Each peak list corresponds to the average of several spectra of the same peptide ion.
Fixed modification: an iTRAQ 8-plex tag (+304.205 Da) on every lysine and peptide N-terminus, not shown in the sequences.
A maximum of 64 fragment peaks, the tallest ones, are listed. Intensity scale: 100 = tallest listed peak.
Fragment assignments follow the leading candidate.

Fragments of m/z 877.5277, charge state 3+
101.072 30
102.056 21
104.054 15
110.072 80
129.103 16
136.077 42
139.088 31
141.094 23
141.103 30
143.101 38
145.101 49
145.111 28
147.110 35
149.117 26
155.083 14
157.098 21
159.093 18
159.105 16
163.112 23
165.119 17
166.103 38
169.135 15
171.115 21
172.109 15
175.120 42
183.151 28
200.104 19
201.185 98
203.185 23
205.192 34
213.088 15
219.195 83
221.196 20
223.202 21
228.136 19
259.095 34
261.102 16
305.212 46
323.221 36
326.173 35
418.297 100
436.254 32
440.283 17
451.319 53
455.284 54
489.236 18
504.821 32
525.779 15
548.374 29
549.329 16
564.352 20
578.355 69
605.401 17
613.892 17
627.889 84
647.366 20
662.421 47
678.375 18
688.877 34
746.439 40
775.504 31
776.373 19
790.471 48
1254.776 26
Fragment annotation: y1 +K (451.32), y2 +P (548.37), y3 +G (605.40), y4 +G (662.42), y5 +I (775.50), b3^2+ +GKD (455.28), b4^2+ +V (504.82), b5^2+ +F (578.36), b6 +V (1254.78), b6^2+ (627.89), b9^2+ +PID (790.47), int. IGG (228.14), int. PID (326.17), int. PIDY (489.24), Y immonium (136.08), tag ion (305.21)
What it could be:
1. GKDVFVPIDYIIGGPK (almost certain, 99%)
Modified residues: only the fixed ones
Source protein: Acyl-coenzyme A dehydrogenase (fadE, Q47146)
Position in protein: 342-357
Species: Escherichia coli

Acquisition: The origin of the sample is Escherichia coli. Precursors were fragmented using HCD.